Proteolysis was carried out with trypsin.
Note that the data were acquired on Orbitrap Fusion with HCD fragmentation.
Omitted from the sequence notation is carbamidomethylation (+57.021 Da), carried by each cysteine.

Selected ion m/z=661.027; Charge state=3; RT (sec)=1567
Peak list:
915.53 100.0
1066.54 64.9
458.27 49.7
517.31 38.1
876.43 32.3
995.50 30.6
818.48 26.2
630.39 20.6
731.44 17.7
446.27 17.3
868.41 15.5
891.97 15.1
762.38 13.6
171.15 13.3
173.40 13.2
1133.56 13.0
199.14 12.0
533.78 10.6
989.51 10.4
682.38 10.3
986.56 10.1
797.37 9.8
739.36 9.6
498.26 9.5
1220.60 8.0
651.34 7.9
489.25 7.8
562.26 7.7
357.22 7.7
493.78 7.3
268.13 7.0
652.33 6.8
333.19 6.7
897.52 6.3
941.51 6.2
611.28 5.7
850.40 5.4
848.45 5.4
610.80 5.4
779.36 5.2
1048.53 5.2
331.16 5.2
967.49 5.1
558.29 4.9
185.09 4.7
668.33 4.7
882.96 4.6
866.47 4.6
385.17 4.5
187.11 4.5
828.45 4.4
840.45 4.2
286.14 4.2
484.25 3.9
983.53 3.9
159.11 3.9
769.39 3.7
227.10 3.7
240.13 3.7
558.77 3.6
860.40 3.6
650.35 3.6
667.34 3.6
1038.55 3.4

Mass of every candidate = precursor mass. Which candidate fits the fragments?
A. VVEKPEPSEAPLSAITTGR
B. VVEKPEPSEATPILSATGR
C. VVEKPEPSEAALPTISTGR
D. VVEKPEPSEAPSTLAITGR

D
b and y ions with a match: 16 for A, 15 for B, 15 for C and 20 for D.

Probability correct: 99%
Peak identities: 171.15 -> a2 | 185.09 -> internal PS | 199.14 -> b2 | 227.10 -> internal PE | 268.13 -> internal PST-H2O | 286.14 -> internal PST | 333.19 -> y3 | 357.22 -> y7-H2O^2+ | 446.27 -> y4 | 458.27 -> y9^2+ | 489.25 -> b9-H2O^2+ | 493.78 -> y10^2+ | 498.26 -> b9^2+ | 517.31 -> y5 | 533.78 -> b10^2+ | 630.39 -> y6 | 650.35 -> y13^2+ | 667.34 -> b13-H2O^2+ | 682.38 -> b6 | 731.44 -> y7 | 818.48 -> y8 | 848.45 -> b8-H2O | 866.47 -> b8 | 882.96 -> y17-H2O^2+ | 891.97 -> y17^2+ | 897.52 -> y9-H2O | 915.53 -> y9 | 941.51 -> y18^2+ | 986.56 -> y10 | 995.50 -> b9 | 1038.55 -> a10 | 1048.53 -> b10-H2O | 1066.54 -> b10